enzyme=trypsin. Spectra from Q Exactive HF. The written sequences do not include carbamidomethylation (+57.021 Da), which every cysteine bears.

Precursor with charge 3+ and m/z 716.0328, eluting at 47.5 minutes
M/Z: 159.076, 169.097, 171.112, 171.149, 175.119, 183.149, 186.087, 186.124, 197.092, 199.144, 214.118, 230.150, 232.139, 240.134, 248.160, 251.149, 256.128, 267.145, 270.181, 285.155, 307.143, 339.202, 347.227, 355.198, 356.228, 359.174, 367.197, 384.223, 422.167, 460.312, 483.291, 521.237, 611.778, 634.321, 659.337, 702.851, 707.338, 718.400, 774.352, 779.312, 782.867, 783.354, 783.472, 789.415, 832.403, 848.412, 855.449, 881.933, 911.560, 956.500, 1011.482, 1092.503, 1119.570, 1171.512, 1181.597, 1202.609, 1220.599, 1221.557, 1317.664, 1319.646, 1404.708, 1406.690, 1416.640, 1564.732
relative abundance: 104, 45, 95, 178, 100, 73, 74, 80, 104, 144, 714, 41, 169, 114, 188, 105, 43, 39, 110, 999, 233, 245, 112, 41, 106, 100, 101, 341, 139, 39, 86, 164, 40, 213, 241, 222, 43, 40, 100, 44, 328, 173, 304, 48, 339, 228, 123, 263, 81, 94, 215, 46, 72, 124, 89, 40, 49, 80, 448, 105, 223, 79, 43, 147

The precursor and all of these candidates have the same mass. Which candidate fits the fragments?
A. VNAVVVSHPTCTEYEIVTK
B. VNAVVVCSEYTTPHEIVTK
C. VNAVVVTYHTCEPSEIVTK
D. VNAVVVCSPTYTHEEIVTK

Answer: D (VNAVVVCSPTYTHEEIVTK). How many b and y ions does each candidate match? 11 for A, 15 for B, 11 for C and 20 for D.

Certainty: very high, 99%
Fragment annotation:
171.112  AV internal
171.149  VV-CO internal
186.087  NA internal
186.124  a2
197.092  b2-NH3
199.144  VV internal
214.118  b2
230.150  y2-H2O
248.160  y2
267.145  b3-H2O
270.181  AVV internal
285.155  b3
347.227  y3
356.228  a4
359.174  VVC internal
367.197  b4-NH3
384.223  b4
460.312  y4
483.291  b5
659.337  y11^2+
702.851  y12^2+
718.400  y6
774.352  y13-NH3^2+
782.867  y13^2+
832.403  y14^2+
855.449  y7
881.933  y15^2+
956.500  y8
1119.570  y9
1202.609  y10-H2O
1220.599  y10
1317.664  y11
1404.708  y12
1564.732  y13
Looks chimeric with: TGTCYDVIVDCK (2+), giving b2 159.076, y2 307.143, y3 422.167, y4 521.237, y5 634.321, y7 848.412, y8 1011.482, y9 1171.512